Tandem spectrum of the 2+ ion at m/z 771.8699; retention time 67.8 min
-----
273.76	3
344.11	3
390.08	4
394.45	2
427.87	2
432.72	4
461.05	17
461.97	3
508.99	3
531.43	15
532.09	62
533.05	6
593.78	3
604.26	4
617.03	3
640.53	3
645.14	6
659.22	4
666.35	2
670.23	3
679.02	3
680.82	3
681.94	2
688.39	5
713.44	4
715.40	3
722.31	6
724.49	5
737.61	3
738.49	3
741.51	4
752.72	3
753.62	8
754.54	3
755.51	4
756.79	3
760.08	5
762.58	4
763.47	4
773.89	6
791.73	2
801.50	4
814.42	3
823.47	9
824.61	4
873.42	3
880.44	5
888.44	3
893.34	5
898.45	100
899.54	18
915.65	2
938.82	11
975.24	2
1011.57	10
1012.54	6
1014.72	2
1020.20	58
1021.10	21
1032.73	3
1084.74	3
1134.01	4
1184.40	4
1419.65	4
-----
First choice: [Gln->pyro-Glu]-QDYAAIPIC[Propionamide]HETK
Certainty: 0.99
Mods: cyclisation to pyroglutamate on the N-terminus and propionamide on C9
Monoisotopic mass: 1541.7184 Da
Error: +4.4 ppm
Cleavages seen: 5 of 12
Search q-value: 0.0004
Protein's organism: Eubacterium maltosivorans
Measured neutral mass: 1541.725 Da
Residues the ladder does not order: Q1-Y3, P7-I8, C9-K13
Identified fragments: b3 at 390.08; b4 at 461.05; b4 13C at 461.97; b5 at 532.09; b5 13C at 533.05; b6 at 645.14; y5-H2O at 670.23; y5 at 688.39; y7-H2O at 880.44; y7 at 898.45; y7 13C at 899.54; y8 at 1011.57

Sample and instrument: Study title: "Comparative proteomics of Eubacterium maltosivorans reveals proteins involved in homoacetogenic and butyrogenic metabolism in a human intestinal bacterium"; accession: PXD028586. The sample analysed here came from Eubacterium maltosivorans. Recorded for this sample: material: cells; time: late exponential phase. The peptides come from proteins digested with trypsin. MS instrument: LTQ Orbitrap | fragmentation: CID. Fragment m/z values are accurate only to about 0.5.